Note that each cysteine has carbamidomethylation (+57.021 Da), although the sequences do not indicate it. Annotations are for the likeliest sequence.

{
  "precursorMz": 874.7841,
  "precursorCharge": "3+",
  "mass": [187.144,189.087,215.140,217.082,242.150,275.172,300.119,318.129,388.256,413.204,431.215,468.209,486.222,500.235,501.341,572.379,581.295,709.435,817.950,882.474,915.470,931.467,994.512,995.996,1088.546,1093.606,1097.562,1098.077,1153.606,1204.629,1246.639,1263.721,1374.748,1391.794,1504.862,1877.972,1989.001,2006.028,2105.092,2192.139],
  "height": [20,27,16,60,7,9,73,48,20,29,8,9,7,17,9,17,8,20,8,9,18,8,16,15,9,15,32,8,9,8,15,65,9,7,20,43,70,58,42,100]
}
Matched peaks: 275.172 y(2) +QK | 388.256 y(3) +L | 501.341 y(4) +L | 572.379 y(5) +A | 709.435 y(6) +H | 1093.606 y(9) +QQQ | 1263.721 y(11) +GL | 1391.794 y(12) +Q | 1504.862 y(13) +L | 1877.972 y(16) +DEE | 2006.028 y(17) +Q | 2105.092 y(18) +V | 2192.139 y(19) +S | 217.082 b(2) +SE | 318.129 b(3) +T | 431.215 b(4) +L | 1374.748 y(12)-NH3 | 1989.001 y(17)-NH3 | 994.512 y(17)-H2O++ | 300.119 b(3)-H2O | 413.204 b(4)-H2O | 500.235 b(5)-H2O | 189.087 a(2) | 187.144 int TL-CO | 215.140 int TL | 242.150 int LQ
Candidate: SETLSVQDEELQGLQQQHALLQK
Match confidence: 99%
Next best: none close
Theoretical neutral mass: 2621.3297 Da
Error: +0.3 ppm
Intensity explained: 84%
Cleavages seen: 15 of 22
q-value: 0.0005
Organism: Nematostella vectensis
Measured neutral mass: 2621.330 Da

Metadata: Species of origin: Nematostella vectensis. Enzyme: trypsin. For these measurements the instrument was Q Exactive. Processing: isotope clusters collapsed and converted to charge 1; other peaks left as measured.